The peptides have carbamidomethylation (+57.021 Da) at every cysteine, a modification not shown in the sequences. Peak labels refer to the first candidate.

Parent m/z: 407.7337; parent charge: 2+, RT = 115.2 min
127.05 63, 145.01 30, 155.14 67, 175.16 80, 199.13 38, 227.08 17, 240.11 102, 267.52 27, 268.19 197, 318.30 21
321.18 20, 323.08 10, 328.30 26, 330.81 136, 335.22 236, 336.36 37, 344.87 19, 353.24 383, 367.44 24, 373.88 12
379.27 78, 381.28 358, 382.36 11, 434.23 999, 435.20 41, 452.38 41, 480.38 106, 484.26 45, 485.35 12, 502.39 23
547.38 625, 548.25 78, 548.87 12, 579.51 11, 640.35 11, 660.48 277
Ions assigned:
y3	434.23
y4	547.38
b4	381.28
y5	660.48
y2	335.22
b3	268.19
y5++	330.81
b5	480.38
a3	240.11
y1	175.16
y4 isotope	548.25
y6++	379.27
b2	155.14
a2	127.05
a5	452.38
y3 isotope	435.20
y2-NH3	318.30
b4 isotope	382.36
Assignment: GPLIVCR
Confidence in the match: 0.99
Modifications: only the fixed ones; Chemical formula: C35H63N11O9S; Intensity explained: 82%; Backbone bonds with an ion: 6 of 6; Order not fixed by the main ion series: none

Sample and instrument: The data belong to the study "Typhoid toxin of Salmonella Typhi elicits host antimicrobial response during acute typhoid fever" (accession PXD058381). Species sampled: Homo sapiens. Sample details: material: blood plasma, immunodepleted of 14 abundant proteins. The sample was digested using trypsin. Run on LTQ Orbitrap Elite, fragmented with CID. Fragment masses are of low resolution, good to about 0.5 m/z.